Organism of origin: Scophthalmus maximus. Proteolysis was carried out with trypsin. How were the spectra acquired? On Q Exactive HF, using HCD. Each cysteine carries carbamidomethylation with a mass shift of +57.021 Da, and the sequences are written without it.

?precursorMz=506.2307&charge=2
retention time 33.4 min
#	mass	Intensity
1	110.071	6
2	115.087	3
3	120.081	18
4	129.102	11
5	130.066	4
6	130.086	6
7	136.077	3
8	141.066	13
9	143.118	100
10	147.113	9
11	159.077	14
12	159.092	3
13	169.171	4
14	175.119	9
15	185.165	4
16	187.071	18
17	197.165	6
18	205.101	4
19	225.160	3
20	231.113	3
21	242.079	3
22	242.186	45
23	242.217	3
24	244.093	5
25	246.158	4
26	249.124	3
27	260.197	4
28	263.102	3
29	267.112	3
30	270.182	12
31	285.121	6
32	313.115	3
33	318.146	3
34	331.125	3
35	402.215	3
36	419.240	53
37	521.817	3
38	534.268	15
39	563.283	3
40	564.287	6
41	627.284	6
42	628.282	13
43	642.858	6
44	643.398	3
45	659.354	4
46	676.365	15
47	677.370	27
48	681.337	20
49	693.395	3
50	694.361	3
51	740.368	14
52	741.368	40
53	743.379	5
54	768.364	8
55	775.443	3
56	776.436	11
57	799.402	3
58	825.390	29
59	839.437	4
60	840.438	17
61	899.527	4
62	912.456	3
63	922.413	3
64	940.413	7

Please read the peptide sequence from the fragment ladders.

Precursor m/z 506.2307 at 2+ works out to 1010.447 Da neutral mass.

y ions, from the C-terminus, starting at water plus a proton (19.018):
y1 175.119: +156.101 = R
y3 419.240: +244.121 = a gap, perhaps F + P, or L/I + M
y4 534.268: +115.028 = D
y5 681.337: +147.069 = F
y6 768.364: +87.027 = S
y7 825.390: +57.026 = G
y8 940.413: +115.023 = D
What is left from the last y ion to MH+: 71.04 = A

b-ion series, N-terminus onward, starting at 1.007 (a proton):
b(n) 187.071: +186.064 = a gap, perhaps W, or A + D, or E + G
b(n) 244.093: +57.022 = G
b(n) 331.125: +87.032 = S

That gives ADGSFD<244.121>R; these steps do not settle the rest.

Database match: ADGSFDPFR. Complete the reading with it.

244.121: PF, 244.121 by calculation
The whole peptide comes to 1010.446 Da, against 1010.447 measured.

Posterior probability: 0.99
Annotation: 120.081: imm(F); 159.077: a2; 175.119: y1; 187.071: b2; 244.093: b3; 313.115: b4-H2O; 331.125: b4; 402.215: y3-NH3; 419.240: y3; 534.268: y4; 681.337: y5; 768.364: y6; 825.390: y7; 922.413: y8-H2O; 940.413: y8